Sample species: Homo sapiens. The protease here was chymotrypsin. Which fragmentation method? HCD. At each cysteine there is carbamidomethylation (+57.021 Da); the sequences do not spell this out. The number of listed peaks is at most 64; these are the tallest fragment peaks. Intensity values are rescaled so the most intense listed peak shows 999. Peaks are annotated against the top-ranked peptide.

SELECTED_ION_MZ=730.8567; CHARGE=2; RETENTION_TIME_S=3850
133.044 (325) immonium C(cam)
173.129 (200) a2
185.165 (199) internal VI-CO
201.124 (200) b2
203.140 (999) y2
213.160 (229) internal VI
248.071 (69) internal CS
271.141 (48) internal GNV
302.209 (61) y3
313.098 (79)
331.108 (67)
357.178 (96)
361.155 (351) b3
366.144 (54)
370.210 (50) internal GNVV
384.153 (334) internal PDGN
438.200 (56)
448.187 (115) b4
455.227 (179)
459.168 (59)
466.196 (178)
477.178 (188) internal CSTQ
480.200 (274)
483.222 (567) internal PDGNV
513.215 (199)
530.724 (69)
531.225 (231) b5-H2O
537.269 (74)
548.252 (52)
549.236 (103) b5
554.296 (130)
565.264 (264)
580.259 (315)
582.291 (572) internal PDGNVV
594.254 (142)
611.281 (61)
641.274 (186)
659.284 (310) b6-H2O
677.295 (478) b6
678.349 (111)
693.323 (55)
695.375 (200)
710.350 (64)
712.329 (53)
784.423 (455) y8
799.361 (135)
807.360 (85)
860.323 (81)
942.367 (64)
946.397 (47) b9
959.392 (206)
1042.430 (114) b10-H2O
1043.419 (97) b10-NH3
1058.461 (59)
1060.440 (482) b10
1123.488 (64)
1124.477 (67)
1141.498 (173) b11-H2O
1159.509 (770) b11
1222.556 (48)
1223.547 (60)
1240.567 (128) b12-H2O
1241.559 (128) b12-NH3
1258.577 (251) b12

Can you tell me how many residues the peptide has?
It contains 14 residues.

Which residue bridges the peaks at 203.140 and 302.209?
The step is 99.069; valine (V) has residue mass 99.068 and matches it.

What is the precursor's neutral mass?
1459.699 Da, calculated as (m/z − 1.00728) × 2.

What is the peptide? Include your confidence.
1) SLCSTQPDGNVVIA - 99%

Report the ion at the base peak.
Assignment for m/z 203.140: y2, i.e. the last 2 residues (IA), charge 1+.

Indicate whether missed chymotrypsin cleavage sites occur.
Cleavage was missed after L2, for a total of 1.

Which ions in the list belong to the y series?
y2, y3 and y8.